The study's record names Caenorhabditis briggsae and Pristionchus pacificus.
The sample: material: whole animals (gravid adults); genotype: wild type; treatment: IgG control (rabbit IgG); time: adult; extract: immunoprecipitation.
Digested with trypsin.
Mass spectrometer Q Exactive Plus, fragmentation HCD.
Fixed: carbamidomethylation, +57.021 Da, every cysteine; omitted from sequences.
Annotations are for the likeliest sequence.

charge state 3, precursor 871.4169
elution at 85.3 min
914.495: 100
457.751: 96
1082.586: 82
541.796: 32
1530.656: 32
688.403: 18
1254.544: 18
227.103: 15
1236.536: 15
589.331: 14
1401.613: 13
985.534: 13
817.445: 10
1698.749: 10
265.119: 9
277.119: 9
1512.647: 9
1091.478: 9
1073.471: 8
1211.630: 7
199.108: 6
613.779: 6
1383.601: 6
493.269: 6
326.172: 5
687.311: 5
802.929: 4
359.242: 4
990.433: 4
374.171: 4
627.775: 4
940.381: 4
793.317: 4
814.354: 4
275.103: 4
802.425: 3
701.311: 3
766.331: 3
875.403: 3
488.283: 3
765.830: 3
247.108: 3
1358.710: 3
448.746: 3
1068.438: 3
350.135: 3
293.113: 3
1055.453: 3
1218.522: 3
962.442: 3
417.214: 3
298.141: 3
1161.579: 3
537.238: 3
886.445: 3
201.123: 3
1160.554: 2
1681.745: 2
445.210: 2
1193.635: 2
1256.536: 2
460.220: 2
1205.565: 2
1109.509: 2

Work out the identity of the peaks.
359.242 = y3 +ALR | 488.283 = y4 +E | 589.331 = y5 +T | 688.403 = y6 +V | 817.445 = y7 +E | 914.495 = y8 +P | 457.751 = y8²⁺ | 985.534 = y9 +A | 493.269 = y9²⁺ | 1082.586 = y10 +P | 541.796 = y10²⁺ | 1211.630 = y11 +E | 293.113 = b2 +EY | 350.135 = b3 +G | 875.403 = b7 | 990.433 = b8 +D | 1091.478 = b9 +T | 1254.544 = b10 +Y | 627.775 = b10²⁺ | 1401.613 = b11 +F | 701.311 = b11²⁺ | 1530.656 = b12 +E | 765.830 = b12²⁺ | 814.354 = b13²⁺ +P | 1698.749 = b14 +A | 448.746 = y8-H2O²⁺ | 275.103 = b2-H2O | 445.210 = b4-H2O | 1073.471 = b9-H2O | 537.238 = b9-H2O²⁺ | 1236.536 = b10-H2O | 1383.601 = b11-H2O | 1512.647 = b12-H2O | 265.119 = a2 | 962.442 = a8 | 199.108 = int(EP-CO) | 201.123 = int(VT) | 227.103 = int(EP) | 277.119 = int(FE) | 298.141 = int(EPA) | 326.172 = int(PEV) | 374.171 = int(FEP) | 766.331 = b12²⁺ isotope

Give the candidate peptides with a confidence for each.
EYGLQFHDTYFEPAPEVTEALR (confidence 99%)

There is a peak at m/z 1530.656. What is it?
The peak at m/z 1530.656 is the ion b12, which here means the first 12 residues (EYGLQFHDTYFE), charge 1+.

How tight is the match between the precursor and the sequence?
The m/z calculates to 871.4150, so the error is +2.2 ppm.

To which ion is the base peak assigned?
For m/z 914.495, the assignment is y8: the last 8 residues (PEVTEALR), charge 1+.

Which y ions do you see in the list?
y3, y4, y5, y6, y7, y8, y9, y10 and y11.